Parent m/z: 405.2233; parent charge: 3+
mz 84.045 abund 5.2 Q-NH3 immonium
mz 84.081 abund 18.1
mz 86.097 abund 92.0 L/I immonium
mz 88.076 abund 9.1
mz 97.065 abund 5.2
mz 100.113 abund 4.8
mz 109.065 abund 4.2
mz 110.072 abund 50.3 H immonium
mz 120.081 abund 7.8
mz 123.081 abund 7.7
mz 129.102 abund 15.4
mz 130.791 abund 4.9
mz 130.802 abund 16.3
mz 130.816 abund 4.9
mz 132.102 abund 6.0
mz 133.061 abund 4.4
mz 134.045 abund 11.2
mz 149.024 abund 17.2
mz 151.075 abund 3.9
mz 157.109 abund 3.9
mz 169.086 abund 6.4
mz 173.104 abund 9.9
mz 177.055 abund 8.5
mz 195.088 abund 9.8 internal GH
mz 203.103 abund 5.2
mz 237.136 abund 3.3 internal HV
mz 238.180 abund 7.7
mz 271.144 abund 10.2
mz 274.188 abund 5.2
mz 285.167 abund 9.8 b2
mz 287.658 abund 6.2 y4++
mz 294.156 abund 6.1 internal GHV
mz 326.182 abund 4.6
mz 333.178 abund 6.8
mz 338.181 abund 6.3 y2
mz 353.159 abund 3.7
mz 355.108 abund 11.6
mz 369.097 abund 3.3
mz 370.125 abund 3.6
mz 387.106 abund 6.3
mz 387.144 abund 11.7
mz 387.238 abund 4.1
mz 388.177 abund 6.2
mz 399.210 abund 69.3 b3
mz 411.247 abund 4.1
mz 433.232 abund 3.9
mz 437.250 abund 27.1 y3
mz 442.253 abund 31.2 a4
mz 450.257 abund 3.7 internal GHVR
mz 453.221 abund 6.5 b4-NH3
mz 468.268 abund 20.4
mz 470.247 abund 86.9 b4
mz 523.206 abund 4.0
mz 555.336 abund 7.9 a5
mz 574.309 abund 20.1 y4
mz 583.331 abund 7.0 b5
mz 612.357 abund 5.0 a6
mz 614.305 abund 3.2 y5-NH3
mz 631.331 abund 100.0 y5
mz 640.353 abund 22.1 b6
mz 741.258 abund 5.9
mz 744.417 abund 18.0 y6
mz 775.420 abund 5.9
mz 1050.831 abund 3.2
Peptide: RQNALGHVRY
Confidence: 99%
Mods: none | Theoretical neutral mass: 1212.6476 Da | Share of listed intensity explained: 66% | Bond coverage: 7 of 9 | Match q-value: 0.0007 | Protein: 1-acyl-sn-glycerol-3-phosphate acyltransferase epsilon (AGPAT5, Q9NUQ2) | Species: Homo sapiens | Neutral mass: 1212.648 Da | Order taken from the database: R1-Q2, R9-Y10

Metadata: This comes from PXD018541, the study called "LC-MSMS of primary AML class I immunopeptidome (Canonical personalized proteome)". The specimen is from Homo sapiens. Sample conditions: material: leukemic blasts; clinical group: acute myeloid leukemia; extract: MHC class I peptides. Keep in mind that nobody digested this sample with a protease before measuring it. The spectra were recorded on Q Exactive HF.